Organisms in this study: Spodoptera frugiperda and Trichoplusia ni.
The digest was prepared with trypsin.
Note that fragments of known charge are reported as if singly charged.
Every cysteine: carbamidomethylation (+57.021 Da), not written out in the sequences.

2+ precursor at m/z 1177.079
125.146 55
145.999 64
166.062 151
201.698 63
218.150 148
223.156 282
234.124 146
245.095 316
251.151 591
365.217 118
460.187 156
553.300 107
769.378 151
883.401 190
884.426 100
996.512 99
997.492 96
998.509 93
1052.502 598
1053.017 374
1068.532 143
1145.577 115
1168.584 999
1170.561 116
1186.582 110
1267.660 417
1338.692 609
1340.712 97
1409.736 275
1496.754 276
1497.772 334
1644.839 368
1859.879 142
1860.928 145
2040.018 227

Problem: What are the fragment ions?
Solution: 1168.584 [y11]; 1338.692 [y13]; 251.151 [b2]; 1267.660 [y12]; 245.095 [internal PM[+15.9949]]; 223.156 [a2]; 1496.754 [y15]; 1409.736 [y14]; 883.401 [y8]; 460.187 [internal PM[+15.9949]SQ]; 769.378 [y7]; 218.150 [y2]; 365.217 [y3]; 553.300 [y5]; 996.512 [y9]

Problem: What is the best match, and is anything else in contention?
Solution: LHPM[+15.9949]SQFSAAVTALNSESTFAK
Certainty: high, 99%
Lower-ranked matches: none found

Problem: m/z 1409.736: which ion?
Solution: You are looking at y14 at m/z 1409.736, which corresponds to the last 14 residues (AAVTALNSESTFAK), charge 1+.

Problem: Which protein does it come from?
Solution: Citrate synthase (LOC113496076, A0A7E5VS57, Trichoplusia ni), residues 164 to 185.

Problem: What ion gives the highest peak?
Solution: m/z: 1168.584 | Ion: y11 | Description: the last 11 residues (TALNSESTFAK), charge 1+